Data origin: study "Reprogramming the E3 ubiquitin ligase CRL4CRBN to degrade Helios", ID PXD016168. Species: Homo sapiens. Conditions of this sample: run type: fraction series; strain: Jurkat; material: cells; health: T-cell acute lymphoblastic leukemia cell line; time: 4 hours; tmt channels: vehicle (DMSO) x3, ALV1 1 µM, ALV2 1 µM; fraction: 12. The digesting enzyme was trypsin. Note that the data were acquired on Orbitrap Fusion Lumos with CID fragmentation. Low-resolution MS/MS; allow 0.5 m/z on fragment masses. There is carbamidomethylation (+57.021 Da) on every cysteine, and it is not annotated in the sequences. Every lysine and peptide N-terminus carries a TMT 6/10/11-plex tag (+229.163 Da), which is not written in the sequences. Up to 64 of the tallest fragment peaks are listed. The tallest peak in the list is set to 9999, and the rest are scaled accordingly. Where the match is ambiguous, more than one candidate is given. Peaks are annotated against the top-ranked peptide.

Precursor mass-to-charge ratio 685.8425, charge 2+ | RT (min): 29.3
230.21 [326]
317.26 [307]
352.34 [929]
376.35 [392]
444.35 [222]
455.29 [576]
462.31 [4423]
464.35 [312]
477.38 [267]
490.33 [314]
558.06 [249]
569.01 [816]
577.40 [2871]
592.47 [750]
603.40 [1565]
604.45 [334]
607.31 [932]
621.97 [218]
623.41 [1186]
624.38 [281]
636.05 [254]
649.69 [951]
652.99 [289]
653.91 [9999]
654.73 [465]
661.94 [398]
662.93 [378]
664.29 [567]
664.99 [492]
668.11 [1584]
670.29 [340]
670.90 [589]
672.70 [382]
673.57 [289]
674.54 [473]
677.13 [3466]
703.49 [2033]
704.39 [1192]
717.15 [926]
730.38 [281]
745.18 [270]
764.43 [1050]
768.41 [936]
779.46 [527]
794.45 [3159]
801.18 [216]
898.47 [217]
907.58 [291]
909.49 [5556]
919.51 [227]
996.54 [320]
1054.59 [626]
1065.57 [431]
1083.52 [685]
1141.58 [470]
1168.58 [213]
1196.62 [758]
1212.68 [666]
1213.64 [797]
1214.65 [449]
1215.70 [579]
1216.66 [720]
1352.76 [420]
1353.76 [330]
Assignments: y4 = 462.31 | y5 = 577.40 | y7 = 779.46 | y8 = 907.58 | y9 = 1054.59 | b1 = 317.26 | b2 = 464.35 | b3 = 592.47 | b5 = 794.45 | b6 = 909.49 | b7 = 996.54 | b8 = 1083.52 | b9 = 1196.62 | y4-H2O = 444.35 | b8-H2O = 1065.57 | p-H2O++ = 677.13
Proposed peptide: SFQSDDSSLR, confident
Elemental formula: C54[13C]4H92N15[15N]O22
Precursor error: +2.0 ppm
Intensity explained: 40%
Backbone bonds with an ion: 8 of 9
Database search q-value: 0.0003
From protein: Mis18-binding protein 1 (MIS18BP1, Q6P0N0)
Location: 172-181
Precursor neutral mass: 1369.670 Da
Residues the ladder does not order: S4-D5